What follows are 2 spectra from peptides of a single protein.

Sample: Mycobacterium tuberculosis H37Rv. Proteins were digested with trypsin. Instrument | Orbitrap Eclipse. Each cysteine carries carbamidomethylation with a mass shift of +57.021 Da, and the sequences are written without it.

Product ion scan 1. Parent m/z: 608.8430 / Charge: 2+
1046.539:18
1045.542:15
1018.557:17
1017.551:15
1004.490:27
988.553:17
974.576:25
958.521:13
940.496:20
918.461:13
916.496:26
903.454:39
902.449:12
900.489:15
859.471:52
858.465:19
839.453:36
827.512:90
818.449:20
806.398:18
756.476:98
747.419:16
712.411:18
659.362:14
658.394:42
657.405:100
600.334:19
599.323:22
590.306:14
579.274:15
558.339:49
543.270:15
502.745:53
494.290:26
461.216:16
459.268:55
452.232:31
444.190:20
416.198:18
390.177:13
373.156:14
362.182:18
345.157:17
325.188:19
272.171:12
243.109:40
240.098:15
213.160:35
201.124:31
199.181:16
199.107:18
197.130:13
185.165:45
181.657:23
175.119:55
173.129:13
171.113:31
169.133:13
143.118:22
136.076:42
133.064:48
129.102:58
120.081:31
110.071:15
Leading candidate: AGNFAVVVGINR
Conf.: 99%
Identified fragments: 120.08 imm(F), 175.12 y1, 243.11 b3, 362.18 a4, 373.16 b4-NH3, 390.18 b4, 444.19 b5-NH3, 459.27 y4, 461.22 b5, 558.34 y5, 600.33 precursor-NH3^2+, 657.41 y6, 659.36 b7, 756.48 y7, 827.51 y8, 974.58 y9

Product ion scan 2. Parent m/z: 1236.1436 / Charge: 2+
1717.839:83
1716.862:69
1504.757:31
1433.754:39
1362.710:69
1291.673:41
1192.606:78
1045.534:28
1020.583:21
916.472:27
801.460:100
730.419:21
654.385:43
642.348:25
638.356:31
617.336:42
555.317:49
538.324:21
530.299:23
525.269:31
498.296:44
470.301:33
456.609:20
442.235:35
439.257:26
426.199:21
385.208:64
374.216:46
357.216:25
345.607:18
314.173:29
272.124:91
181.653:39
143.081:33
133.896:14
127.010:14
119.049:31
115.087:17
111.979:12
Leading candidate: AAELLGVTPDAAAVFEDALSGVAAGR
Conf.: 99%
Identified fragments: 115.09 a2, 143.08 b2, 272.12 b3, 314.17 AEL internal, 357.22 a4, 374.22 y4, 385.21 b4, 426.20 PDAAA internal, 470.30 a5, 498.30 b5, 525.27 PDAAAV internal, 530.30 y6, 555.32 b6, 617.34 y7, 654.39 b7, 730.42 y8, 801.46 y9, 916.47 y10, 1045.53 y11, 1192.61 y12, 1291.67 y13, 1362.71 y14, 1433.75 y15, 1504.76 y16, 1716.86 y18

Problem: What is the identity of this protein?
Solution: Beta-phosphoglucomutase (Rv3400, P9WKZ7).

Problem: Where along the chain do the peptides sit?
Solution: AAELLGVTPDAAAVFEDALSGVAAGR (199-224), AGNFAVVVGINR (225-236).

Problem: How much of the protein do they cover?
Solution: 38 of 262 amino acid residues (15%).